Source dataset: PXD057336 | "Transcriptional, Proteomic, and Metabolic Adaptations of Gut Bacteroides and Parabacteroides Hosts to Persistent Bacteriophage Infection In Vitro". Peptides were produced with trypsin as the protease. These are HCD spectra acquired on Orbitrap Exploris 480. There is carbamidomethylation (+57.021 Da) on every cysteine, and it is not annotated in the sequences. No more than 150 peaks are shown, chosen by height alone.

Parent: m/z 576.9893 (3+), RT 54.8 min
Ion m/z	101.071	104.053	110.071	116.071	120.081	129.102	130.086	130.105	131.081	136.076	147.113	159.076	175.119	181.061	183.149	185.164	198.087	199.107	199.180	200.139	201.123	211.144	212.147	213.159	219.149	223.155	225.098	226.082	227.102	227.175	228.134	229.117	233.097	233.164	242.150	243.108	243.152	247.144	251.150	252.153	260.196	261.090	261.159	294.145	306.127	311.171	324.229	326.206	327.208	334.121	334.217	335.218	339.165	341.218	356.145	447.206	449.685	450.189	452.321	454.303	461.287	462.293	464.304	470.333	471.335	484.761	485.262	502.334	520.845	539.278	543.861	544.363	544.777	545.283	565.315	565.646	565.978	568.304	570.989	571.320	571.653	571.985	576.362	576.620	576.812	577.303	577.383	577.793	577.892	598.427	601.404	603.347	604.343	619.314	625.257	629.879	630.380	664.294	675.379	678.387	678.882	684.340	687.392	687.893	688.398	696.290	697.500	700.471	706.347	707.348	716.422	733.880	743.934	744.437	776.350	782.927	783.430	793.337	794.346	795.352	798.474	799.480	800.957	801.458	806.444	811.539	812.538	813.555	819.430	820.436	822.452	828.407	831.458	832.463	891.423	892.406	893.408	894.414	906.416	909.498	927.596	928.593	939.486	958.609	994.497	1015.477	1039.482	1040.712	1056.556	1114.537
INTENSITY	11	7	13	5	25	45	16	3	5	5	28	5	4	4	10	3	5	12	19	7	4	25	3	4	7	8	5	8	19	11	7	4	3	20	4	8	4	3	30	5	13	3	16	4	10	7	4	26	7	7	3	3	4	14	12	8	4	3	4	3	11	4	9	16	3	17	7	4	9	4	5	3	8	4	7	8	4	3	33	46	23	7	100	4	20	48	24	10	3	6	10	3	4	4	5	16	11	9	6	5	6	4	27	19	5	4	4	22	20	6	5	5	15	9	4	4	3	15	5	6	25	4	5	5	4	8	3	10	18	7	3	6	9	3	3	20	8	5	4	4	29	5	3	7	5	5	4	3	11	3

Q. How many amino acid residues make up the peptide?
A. The peptide is 15 residues long.

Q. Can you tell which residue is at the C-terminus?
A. Lysine, i.e. K.

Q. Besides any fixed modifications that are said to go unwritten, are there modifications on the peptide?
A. Yes, the peptide bears deamidation on N4.

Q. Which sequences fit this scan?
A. {"QNIN(deam)GDKFNVKPILK": "99%"}

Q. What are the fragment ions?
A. 147.11 [y1] | 260.20 [y2] | 470.33 [y4] | 598.43 [y5] | 697.50 [y6] | 811.54 [y7] | 958.61 [y8] | 629.88 [y11++] | 687.39 [y12++] | 743.93 [y13++] | 800.96 [y14++] | 243.11 [b2] | 129.10 [y1-H2O] | 130.09 [y1-NH3] | 452.32 [y4-H2O] | 678.39 [y12-H2O++] | 678.88 [y12-NH3++] | 225.10 [b2-H2O] | 226.08 [b2-NH3] | 339.17 [b3-NH3] | 625.26 [b6-H2O] | 782.93 [b14-H2O++] | 101.07 [a1] | 570.99 [precursor-H2O+++] | 571.32 [precursor-NH3+++] | 324.23 [internal PIL] | 120.08 [imm F] | 130.11 [y1-H2O isotope] | 471.34 [y4 isotope] | 571.65 [precursor-NH3+++ isotope] | 571.99 [precursor-NH3+++ 2nd isotope] | 630.38 [y11++ isotope] | 687.89 [y12++ isotope] | 688.40 [y12++ 2nd isotope] | 744.44 [y13++ isotope] | 783.43 [b14-H2O++ isotope] | 801.46 [y14++ isotope] | 812.54 [y7 isotope]

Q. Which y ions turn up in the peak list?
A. y1, y2, y4, y5, y6, y7, y8, y11, y12, y13 and y14.

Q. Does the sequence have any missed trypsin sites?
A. The count is 1, after K7.

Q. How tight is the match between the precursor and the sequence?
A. The deviation from the calculated m/z of 576.9929 is -6.3 ppm.

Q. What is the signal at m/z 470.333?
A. m/z 470.333 is assigned as y4, that is, the last 4 residues (PILK), charge 1+.